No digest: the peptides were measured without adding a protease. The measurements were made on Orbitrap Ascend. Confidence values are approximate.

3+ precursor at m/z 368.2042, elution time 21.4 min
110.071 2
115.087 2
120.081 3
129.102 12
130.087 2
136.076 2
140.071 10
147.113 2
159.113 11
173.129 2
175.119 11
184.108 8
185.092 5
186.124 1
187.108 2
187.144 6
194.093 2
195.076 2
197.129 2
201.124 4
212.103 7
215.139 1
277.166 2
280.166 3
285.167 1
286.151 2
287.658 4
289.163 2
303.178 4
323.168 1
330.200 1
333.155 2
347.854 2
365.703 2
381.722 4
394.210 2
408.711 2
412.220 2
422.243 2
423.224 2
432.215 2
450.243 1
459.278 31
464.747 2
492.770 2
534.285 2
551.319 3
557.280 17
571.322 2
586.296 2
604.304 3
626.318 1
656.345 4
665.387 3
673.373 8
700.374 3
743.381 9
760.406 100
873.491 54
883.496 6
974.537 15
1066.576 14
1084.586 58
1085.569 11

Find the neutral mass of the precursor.
The calculation (m/z − 1.00728) × 3 returns 1101.591 Da.

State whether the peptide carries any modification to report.
None to report.

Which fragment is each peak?
SV-CO internal (159.113), IS-CO internal (173.129), y1 (175.119), SV internal (187.108), TI-CO internal (187.144), TI-H2O internal (197.129), IS internal (201.124), b2-H2O (212.103), TI internal (215.139), y2-H2O (285.167), y2-NH3 (286.151), y4²⁺ (287.658), y2 (303.178), b4-H2O (412.220), y3 (459.278), b8²⁺ (464.747), y4-NH3 (557.280), b6-H2O (626.318), y5-NH3 (656.345), y5 (673.373), y6-NH3 (743.381), y6 (760.406), y7 (873.491), y8 (974.537)

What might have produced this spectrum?
QTISVDRQR
How sure: 0.99

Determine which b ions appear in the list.
b8.